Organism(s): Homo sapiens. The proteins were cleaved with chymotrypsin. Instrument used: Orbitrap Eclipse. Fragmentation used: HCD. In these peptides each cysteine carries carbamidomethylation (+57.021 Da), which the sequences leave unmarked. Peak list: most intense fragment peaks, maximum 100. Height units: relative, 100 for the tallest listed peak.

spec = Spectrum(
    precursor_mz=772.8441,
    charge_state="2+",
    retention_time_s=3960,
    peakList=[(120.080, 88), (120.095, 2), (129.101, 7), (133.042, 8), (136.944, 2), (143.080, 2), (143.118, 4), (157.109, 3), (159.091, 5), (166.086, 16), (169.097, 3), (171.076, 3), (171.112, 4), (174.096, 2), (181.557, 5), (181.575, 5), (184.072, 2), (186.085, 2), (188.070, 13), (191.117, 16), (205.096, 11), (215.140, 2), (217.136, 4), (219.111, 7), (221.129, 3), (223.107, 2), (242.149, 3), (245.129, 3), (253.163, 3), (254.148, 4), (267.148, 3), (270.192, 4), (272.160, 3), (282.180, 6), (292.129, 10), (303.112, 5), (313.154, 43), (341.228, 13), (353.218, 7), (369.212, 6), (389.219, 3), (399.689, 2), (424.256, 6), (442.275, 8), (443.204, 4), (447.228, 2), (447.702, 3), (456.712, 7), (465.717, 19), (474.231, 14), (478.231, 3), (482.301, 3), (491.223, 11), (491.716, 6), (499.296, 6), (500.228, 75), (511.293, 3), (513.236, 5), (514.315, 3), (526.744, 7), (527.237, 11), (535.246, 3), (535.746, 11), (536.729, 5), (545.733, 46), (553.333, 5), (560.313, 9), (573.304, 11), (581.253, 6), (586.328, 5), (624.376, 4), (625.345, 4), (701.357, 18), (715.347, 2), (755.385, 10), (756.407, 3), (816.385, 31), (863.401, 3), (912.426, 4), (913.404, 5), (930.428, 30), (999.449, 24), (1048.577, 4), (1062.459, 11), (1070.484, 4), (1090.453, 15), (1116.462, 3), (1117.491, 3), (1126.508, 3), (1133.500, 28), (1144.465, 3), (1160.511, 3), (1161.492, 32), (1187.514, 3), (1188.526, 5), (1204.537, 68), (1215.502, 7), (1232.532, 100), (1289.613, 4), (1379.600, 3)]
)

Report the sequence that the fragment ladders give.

Precursor record: m/z 772.8441 | charge 2+ | neutral mass 1543.674 Da.

b series, reading in from the N-terminus, initial value a proton (1.007):
b2 270.192: +269.185 = a gap that may be L/I + R (this step gives no order)
b3 341.228: +71.036 = A
b4 442.275: +101.047 = T
b5 499.296: +57.021 = G
b6 586.328: +87.032 = S
b7 701.357: +115.029 = D
b8 816.385: +115.028 = D
b9 930.428: +114.043 = N
b10 1090.453: +160.025 = C(+57.02)
b11 1161.492: +71.039 = A
b12 1232.532: +71.040 = A
b13 1379.600: +147.068 = F
From: last b ion; to: whole peptide (MH+ - H2O); difference: 147.07 = F

What the steps support is <gap 269.185>ATGSDDNCAAFF; they leave the rest open.

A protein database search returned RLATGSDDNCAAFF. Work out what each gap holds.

269.185: RL, 269.185 by calculation
Total: 1543.673 Da calculated, 1543.674 Da from the precursor.

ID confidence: 99%
Assigned peaks: 120.080 [imm(F)] | 133.042 [imm(C(cam))] | 143.080 [int AA] | 166.086 [y1] | 191.117 [int AF-CO] | 219.111 [int AF] | 253.163 [b2-NH3] | 270.192 [b2] | 303.112 [int CAA] | 313.154 [y2] | 341.228 [b3] | 399.689 [b8-H2O(2+)] | 442.275 [b4] | 456.712 [b9-H2O(2+)] | 465.717 [b9(2+)] | 499.296 [b5] | 536.729 [b10-H2O(2+)] | 545.733 [b10(2+)] | 581.253 [b11(2+)] | 586.328 [b6] | 701.357 [b7] | 816.385 [b8] | 913.404 [b9-NH3] | 930.428 [b9] | 1062.459 [a10] | 1090.453 [b10] | 1133.500 [a11] | 1144.465 [b11-NH3] | 1161.492 [b11] | 1204.537 [a12] | 1215.502 [b12-NH3] | 1232.532 [b12] | 1379.600 [b13]